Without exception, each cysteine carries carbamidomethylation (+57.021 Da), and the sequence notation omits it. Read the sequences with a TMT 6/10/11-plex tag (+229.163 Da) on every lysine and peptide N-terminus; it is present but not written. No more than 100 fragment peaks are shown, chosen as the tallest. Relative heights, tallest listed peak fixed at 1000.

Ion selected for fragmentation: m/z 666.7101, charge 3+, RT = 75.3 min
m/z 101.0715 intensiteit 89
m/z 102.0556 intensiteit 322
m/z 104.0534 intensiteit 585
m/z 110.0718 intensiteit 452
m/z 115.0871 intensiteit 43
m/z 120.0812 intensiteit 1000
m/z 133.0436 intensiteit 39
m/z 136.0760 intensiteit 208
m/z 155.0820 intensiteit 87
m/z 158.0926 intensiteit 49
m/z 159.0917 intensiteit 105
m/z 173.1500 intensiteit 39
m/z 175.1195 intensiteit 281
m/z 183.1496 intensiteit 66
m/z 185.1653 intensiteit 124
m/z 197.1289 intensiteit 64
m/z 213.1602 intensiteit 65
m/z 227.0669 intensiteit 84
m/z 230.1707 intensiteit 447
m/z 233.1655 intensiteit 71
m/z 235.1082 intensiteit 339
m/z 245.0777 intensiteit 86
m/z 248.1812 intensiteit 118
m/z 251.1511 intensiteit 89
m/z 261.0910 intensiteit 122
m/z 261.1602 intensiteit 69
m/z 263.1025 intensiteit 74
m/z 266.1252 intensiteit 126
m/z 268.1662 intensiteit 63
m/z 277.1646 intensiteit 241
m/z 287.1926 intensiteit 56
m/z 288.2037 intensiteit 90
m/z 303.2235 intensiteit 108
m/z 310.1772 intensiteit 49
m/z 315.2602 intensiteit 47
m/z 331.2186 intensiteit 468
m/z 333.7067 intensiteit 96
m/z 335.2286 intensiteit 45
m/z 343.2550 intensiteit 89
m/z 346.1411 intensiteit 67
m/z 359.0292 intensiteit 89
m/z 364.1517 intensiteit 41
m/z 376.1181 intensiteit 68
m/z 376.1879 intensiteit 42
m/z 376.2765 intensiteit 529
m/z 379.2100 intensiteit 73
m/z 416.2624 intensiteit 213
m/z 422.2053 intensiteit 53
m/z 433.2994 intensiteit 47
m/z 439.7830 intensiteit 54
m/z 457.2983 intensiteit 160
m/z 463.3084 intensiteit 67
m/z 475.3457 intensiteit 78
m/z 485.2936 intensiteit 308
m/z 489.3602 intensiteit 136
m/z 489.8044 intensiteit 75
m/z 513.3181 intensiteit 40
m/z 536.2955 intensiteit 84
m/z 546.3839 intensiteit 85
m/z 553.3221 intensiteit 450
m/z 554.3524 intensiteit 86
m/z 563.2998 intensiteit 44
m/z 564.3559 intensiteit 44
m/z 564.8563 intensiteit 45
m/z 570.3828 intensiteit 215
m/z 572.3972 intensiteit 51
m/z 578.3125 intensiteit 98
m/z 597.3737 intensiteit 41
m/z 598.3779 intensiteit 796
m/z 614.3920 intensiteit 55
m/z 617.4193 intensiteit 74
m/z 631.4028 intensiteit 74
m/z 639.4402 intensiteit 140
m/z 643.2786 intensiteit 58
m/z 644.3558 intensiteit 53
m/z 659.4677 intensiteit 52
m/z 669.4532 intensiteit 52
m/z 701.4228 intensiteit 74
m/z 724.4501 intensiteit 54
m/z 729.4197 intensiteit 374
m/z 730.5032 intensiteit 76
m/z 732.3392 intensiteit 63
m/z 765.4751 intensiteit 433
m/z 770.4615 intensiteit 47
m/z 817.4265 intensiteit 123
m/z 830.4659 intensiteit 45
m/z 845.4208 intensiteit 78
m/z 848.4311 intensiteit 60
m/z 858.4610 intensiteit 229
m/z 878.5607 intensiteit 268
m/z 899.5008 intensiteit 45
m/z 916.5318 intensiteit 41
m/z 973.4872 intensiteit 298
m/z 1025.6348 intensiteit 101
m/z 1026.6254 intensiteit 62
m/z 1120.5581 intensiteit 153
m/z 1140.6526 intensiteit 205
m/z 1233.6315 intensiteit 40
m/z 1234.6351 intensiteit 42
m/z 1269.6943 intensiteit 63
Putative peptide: TPGLMEN[+0.9840]FLVIHQLR
Estimated confidence: confident
Lower-ranked matches: nothing close
Matched intensity: 73%; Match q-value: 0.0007; Order taken from the database: P2-G3
Peaks accounted for:
120.0812  immonium F
598.3779  b4
104.0534  immonium M
331.2186  b1
110.0718  immonium H
553.3221  y4
230.1707  intact tag
765.4751  y6
729.4197  b5
235.1082  int N[+0.9840]F-CO
102.0556  immonium E
485.2936  b3
973.4872  b7
175.1195  y1
878.5607  y7
277.1646  y4++
858.4610  b6
570.3828  a4
416.2624  y3
1140.6526  y9
457.2983  a3
1120.5581  b8
266.1252  int HQ
185.1653  int LV-CO
261.0910  int ME
303.2235  a1
1025.6348  y8
333.7067  y5++
288.2037  y2
101.0715  immonium Q
251.1511  int IH
155.0820  int PG
245.0777  int EN[+0.9840]
536.2955  y4-NH3
227.0669  int EN[+0.9840]-H2O
701.4228  a5
263.1025  int N[+0.9840]F
379.2100  int IHQ
233.1655  int FL-CO
261.1602  int FL
376.1181  int MEN[+0.9840]
213.1602  int LV
268.1662  int PGL
1269.6943  y10
643.2786  int PGLMEN[+0.9840]
439.7830  y7++
158.0926  y1-NH3
830.4659  a6
376.1879  int N[+0.9840]FL
1234.6351  b9 M+1
513.3181  y8++
1233.6315  b9

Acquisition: Sample: Oreochromis niloticus niloticus. The sample: fraction: 5. Cleaved with trypsin. The instrument was Q Exactive, and the fragmentation method was HCD.